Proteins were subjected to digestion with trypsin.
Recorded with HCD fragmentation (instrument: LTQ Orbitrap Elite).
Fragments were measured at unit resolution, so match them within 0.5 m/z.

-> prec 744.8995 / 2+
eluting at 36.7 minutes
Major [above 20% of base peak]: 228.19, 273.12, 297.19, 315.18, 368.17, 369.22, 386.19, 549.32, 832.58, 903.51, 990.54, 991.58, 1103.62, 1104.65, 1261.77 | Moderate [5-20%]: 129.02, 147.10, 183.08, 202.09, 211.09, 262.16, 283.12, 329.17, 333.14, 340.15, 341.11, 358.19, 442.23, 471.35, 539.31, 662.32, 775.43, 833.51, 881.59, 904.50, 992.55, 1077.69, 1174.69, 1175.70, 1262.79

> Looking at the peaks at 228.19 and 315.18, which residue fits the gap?
Measured gap 86.99 versus residue mass 87.03: a match to serine (S).

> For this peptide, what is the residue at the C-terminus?
Lysine (K).

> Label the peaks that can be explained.
147.10 y_1; 262.16 y_2; 333.14 y_3; 549.32 y_5; 662.32 y_6; 775.43 y_7; 832.58 y_8; 903.51 y_9; 990.54 y_10; 1103.62 y_11; 1174.69 y_12; 1261.77 y_13; 228.19 b_2; 315.18 b_3; 386.19 b_4; 211.09 b_2-NH3; 297.19 b_3-H2O; 368.17 b_4-H2O; 358.19 a_4; 471.35 a_5; 833.51 y_8 M+1; 904.50 y_9 M+1; 991.58 y_10 M+1; 1104.65 y_11 M+1; 1262.79 y_13 M+1

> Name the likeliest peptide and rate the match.
INSAISAGLLSEADK
Confidence: 99%